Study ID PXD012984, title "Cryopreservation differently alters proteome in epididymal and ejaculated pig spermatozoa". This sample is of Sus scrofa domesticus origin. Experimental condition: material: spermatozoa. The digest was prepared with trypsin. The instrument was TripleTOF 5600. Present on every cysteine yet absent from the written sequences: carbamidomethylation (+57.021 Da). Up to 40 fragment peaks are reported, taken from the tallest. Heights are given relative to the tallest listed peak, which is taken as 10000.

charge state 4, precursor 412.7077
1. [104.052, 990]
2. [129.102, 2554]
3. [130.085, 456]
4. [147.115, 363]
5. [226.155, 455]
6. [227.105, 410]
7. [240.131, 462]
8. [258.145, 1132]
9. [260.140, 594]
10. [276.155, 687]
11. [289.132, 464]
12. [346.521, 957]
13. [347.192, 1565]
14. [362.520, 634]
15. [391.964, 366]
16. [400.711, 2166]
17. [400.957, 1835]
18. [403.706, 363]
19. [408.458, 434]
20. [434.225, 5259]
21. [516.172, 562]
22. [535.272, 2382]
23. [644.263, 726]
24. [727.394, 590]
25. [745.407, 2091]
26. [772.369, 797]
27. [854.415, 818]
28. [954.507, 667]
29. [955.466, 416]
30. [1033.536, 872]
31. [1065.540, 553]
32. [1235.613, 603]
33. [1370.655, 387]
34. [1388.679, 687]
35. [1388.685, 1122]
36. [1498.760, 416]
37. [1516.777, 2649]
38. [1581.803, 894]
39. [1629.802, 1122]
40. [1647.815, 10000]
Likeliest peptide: MKPEECKPLTSAEK
Assignment confidence: very strong, 99%
Also possible: -
Formula: C69H118N18O24S2
Monoisotopic mass: 1646.8008 Da
Mass error: +0.6 ppm
Cleavages seen: 9 of 13
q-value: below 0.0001
Source protein: A-kinase anchoring protein 4 (AKAP4, A0A286ZWH7)
Location: 488-501
Protein's organism: Sus scrofa
Precursor neutral mass: 1646.802 Da
Assignments: 104.052 = imm(M), 129.102 = y1-H2O, 130.085 = y1-NH3, 147.115 = y1, 226.155 = int. KP, 227.105 = int. PE, 258.145 = y2-H2O, 260.140 = b2, 276.155 = y2, 289.132 = int. CK, 347.192 = y3, 434.225 = y4, 516.172 = int. PEEC, 535.272 = y5, 727.394 = y7-H2O, 745.407 = y7, 1033.536 = y9, 1370.655 = y12-H2O, 1388.679 = y12, 1498.760 = y13-H2O, 1516.777 = y13, 1647.815 = prec